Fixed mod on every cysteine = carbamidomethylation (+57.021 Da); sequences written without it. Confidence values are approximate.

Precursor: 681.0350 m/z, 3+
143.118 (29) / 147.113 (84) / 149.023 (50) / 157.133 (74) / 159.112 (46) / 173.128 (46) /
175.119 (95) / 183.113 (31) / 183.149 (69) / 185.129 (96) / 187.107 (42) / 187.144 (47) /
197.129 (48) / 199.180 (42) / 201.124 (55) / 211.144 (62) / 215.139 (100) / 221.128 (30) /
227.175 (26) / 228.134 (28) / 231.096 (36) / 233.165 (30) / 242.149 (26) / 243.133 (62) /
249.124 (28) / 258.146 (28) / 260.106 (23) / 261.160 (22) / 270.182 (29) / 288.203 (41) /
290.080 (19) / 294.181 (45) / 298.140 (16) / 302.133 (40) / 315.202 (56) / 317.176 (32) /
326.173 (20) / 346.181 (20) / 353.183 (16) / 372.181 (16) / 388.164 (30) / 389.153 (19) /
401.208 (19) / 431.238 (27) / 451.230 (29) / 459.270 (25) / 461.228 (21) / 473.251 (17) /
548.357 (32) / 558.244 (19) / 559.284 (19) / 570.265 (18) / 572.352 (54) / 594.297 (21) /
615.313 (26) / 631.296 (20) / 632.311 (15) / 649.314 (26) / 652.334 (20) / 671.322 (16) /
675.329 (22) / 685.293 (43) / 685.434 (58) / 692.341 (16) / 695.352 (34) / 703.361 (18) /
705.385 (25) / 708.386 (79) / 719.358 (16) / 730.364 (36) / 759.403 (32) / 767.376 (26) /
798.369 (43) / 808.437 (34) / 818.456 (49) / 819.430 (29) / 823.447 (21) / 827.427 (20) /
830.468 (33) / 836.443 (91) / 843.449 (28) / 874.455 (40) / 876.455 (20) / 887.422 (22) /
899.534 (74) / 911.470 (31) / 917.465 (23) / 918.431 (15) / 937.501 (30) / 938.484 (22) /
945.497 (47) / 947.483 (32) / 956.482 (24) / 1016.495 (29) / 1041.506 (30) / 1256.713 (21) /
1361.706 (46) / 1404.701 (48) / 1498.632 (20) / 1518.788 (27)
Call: IAEPLLTDDKHLTYHFK (90%)
Mods: none
Chemical formula: C95H145N23O27
Monoisotopic mass: 2040.0680 Da
Mass error: +7.4 ppm
Explained intensity: 16%
Cleavages seen: 9 of 16
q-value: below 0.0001
Protein's organism: Schistosoma mansoni
Observed mass: 2040.083 Da
Order taken from the database: I1-A2, E3-L6, T7-K10
Labelled peaks:
mz,ion
147.11,y(1) +K
294.18,y(2) +F
431.24,y(3) +H
594.30,y(4) +Y
695.35,y(5) +T
808.44,y(6) +L
945.50,y(7) +H
473.25,y(7)++
1404.70,y(11)
185.13,b(2) +IA
874.46,b(15)++
157.13,a(2)

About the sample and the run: The sample was taken from Schistosoma mansoni. Sample details: material: male posterior third (back end); time: adult, 45 days after mouse infection; sex: male. The protease here was trypsin.